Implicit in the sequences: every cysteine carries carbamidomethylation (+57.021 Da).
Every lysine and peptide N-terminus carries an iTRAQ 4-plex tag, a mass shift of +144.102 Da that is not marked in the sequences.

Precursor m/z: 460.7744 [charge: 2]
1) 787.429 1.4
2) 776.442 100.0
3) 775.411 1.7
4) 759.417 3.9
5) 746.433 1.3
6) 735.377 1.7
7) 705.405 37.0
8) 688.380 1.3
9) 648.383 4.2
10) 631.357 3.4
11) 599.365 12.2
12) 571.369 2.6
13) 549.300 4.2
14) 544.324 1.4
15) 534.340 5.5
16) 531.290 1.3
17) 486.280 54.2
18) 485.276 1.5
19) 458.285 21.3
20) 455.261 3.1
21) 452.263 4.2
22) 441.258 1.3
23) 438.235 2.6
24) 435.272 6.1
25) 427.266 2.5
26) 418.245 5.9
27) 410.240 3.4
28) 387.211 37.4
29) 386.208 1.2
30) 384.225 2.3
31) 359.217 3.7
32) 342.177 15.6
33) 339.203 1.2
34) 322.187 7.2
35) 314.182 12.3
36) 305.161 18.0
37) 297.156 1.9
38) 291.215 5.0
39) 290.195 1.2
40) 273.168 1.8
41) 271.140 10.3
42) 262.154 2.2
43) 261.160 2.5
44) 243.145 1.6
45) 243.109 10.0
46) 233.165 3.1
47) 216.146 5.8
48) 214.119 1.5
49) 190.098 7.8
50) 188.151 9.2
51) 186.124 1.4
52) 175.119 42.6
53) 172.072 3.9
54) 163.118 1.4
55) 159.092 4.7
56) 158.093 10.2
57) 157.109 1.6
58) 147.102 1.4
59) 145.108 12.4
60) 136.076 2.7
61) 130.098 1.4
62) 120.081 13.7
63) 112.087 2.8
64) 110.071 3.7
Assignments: 175.12 y1, 322.19 y2, 435.27 y3, 534.34 y4, 648.38 y5, 705.41 y6, 216.15 b1, 273.17 b2, 387.21 b3, 486.28 b4, 599.37 b5, 746.43 b6, 157.11 y1-18, 158.09 y1-17, 305.16 y2-17, 418.25 y3-17, 631.36 y5-17, 688.38 y6-17, 188.15 a1, 359.22 a3, 458.29 a4, 571.37 a5, 452.26 prec-17^2, 172.07 internal GN, 186.12 internal NV-28, 214.12 internal NV, 233.17 internal IF-28, 261.16 internal IF, 271.14 internal GNV, 384.23 internal GNVI, 112.09 imm R-17, 120.08 imm F, 145.11 whole tag
Assignment: AGNVIFR (confidence 99%)
Molecular formula: C39[13C]3H69N12[15N]O10; Calculated monoisotopic mass: 919.5361 Da; Error: -2.0 ppm; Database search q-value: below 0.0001; From protein: Succinyl-CoA:3-ketoacid coenzyme A transferase 1, mitochondrial (Oxct1, Q9D0K2); Location: 218-224; Organism: Mus musculus; Neutral mass: 919.534 Da; Residues whose order the peaks leave open: none

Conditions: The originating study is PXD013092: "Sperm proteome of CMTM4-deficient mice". The biological material was derived from Mus musculus. The sample: material: sperm; itraq mix: Cmtm4 knockout and wild type. For digestion, trypsin was used. Instrument: Q Exactive.